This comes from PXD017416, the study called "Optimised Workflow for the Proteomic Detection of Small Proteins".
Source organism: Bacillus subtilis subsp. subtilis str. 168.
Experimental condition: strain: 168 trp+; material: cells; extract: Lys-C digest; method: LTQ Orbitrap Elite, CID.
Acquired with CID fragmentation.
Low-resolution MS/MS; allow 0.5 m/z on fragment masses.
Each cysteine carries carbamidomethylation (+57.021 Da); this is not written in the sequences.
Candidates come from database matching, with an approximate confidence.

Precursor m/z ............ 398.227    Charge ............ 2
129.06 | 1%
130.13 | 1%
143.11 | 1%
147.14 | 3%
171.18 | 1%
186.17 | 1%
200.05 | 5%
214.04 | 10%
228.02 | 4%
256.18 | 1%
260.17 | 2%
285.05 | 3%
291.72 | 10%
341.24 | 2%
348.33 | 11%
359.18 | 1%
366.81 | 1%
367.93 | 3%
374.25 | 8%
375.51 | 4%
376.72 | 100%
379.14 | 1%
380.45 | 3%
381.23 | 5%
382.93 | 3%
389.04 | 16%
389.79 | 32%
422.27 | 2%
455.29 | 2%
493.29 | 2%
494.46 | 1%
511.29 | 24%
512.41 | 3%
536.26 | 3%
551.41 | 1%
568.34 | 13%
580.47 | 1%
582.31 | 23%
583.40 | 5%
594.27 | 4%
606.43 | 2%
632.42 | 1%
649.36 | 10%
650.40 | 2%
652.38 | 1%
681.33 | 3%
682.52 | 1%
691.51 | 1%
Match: [Carbamyl]-GLAHNIK (85%)
Modified residues: carbamylation on the N-terminus; Chemical formula: C34H58N12O10; Monoisotopic mass: 794.4399 Da; Bonds covered: 6 of 6; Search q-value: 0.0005; Taxon: Bacillus subtilis; Observed mass: 794.439 Da; Residues the ladder does not order: none
Peak assignments:
y1 147.14
b2 214.04
b3 285.05
y5^2+ 291.72
y6^2+ 348.33
y3 374.25
precursor-H2O^2+ 389.04
b4 422.27
y4 511.29
y4 13C 512.41
b5 536.26
y5 582.31
y5 13C 583.40
b6 649.36
b6 13C 650.40